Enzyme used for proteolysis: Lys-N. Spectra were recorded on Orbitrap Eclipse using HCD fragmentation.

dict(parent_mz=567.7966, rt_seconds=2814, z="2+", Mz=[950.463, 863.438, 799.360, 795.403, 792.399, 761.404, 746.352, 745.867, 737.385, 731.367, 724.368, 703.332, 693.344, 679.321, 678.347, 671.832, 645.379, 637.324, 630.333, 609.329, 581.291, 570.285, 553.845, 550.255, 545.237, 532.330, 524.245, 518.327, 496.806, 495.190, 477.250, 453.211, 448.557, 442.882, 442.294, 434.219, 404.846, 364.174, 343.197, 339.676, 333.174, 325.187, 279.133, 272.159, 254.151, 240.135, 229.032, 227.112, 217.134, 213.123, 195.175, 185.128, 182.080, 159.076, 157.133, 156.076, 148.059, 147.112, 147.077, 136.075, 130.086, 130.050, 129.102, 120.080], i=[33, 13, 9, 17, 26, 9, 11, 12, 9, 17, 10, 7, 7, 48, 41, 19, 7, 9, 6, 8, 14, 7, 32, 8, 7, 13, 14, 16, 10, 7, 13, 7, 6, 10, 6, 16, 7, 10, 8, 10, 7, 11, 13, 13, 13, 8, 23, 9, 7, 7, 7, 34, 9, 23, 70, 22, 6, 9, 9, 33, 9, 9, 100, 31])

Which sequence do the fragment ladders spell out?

Since the precursor at m/z 567.7966 has charge 2+, its neutral mass is 1133.579 Da.

y series, C-terminal end first, starting from the mass of water plus a proton (19.018):
y1 156.076: +137.058 = H
y2 227.112: +71.036 = A
y3 364.174: +137.062 = H
y4 477.250: +113.076 = L/I
y6 679.321: +202.071 = a gap consistent with A + M, or D + S
y7 792.399: +113.078 = L/I
y8 863.438: +71.039 = A
y9 950.463: +87.025 = S
Difference between MH+ and the last y ion: 184.12 = a gap consistent with A + L/I

The b series is read from the N-terminus and starts from a proton (1.007):
b2 185.128: +184.121 = a gap consistent with A + L/I
b3 272.159: +87.031 = S
b4 343.197: +71.038 = A

These singly charged ions give only part of the sequence: {184.121}SAL{202.071}LHAH. L = Leu or Ile.

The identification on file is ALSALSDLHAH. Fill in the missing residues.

AL weighs 184.121, for the gap of 184.121.
SD weighs 202.059, for the gap of 202.071.
Peptide mass: 1133.583 Da (calculated).

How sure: near certain, 99%
Peak labels: 157.133 (a(2)), 679.321 (y(6)), 185.128 (b(2)), 950.463 (y(9)), 792.399 (y(7)), 156.076 (y(1)), 477.250 (y(4)), 272.159 (b(3)), 863.438 (y(8)), 254.151 (b(3)-H2O), 325.187 (b(4)-H2O), 364.174 (y(3)), 227.112 (y(2)), 343.197 (b(4)), 453.211 (internal SDLH)